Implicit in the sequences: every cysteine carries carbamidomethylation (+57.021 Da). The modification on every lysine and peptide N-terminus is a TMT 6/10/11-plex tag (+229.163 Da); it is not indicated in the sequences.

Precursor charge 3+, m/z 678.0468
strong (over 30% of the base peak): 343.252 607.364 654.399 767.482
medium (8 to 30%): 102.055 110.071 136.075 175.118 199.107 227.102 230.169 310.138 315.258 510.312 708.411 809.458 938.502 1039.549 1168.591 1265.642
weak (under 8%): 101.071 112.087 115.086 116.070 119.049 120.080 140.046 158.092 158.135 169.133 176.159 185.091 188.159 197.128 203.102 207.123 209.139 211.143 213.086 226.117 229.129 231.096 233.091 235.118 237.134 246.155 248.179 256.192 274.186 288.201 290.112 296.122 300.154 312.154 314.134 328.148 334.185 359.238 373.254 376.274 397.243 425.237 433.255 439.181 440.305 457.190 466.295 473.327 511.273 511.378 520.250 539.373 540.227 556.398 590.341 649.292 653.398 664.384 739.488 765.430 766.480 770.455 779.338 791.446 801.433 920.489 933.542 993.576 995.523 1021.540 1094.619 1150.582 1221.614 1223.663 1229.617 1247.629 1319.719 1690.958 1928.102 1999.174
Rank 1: LPVDLPETETTPHVVR
Match confidence: confident
Elemental formula: C88[13C]4H151N22[15N]O28 | Calculated monoisotopic mass: 2031.1203 Da | Precursor mass error: -0.9 ppm | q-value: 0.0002 | Protein: B30.2/SPRY domain-containing protein (NEMVEDRAFT_v1g124375, A7SN18) | Precursor neutral mass: 2031.119 Da
Marked peaks:
m/z 175.12: y1
m/z 274.19: y2
m/z 373.25: y3
m/z 510.31: y4
m/z 607.36: y5
m/z 708.41: y6
m/z 809.46: y7
m/z 938.50: y8
m/z 1039.55: y9
m/z 1168.59: y10
m/z 1265.64: y11
m/z 343.25: b1
m/z 440.31: b2
m/z 539.37: b3
m/z 654.40: b4
m/z 767.48: b5
m/z 993.58: b7
m/z 1094.62: b8
m/z 1223.66: b9
m/z 158.09: y1-NH3
m/z 590.34: y5-NH3
m/z 791.45: y7-H2O
m/z 920.49: y8-H2O
m/z 1021.54: y9-H2O
m/z 511.27: y9-H2O 2+
m/z 1150.58: y10-H2O
m/z 1247.63: y11-H2O
m/z 315.26: a1
m/z 511.38: a3
m/z 739.49: a5
m/z 169.13: internal-PV-CO
m/z 185.09: internal-TT-H2O
m/z 197.13: internal-PV
m/z 199.11: internal-TP
m/z 203.10: internal-TT
m/z 207.12: internal-PH-CO
m/z 209.14: internal-HV-CO
m/z 211.14: internal-LP
m/z 213.09: internal-ET-H2O
m/z 227.10: internal-PE
m/z 231.10: internal-ET
m/z 235.12: internal-PH
m/z 237.13: internal-HV
m/z 300.15: internal-TTP
m/z 310.14: internal-PET-H2O
m/z 312.15: internal-PVD
m/z 328.15: internal-PET
m/z 334.19: internal-PHV
m/z 425.24: internal-PVDL
m/z 433.26: internal-PHVV
m/z 457.19: internal-PETE
m/z 102.06: immonium E
m/z 110.07: immonium H
m/z 112.09: immonium R-NH3
m/z 230.17: whole tag

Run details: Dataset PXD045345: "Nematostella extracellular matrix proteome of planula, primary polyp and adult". The material is from Nematostella vectensis. Recorded for this sample: material: decellularized mesoglea (extracellular matrix). Proteins were cut into peptides with trypsin. Data acquired on Q Exactive.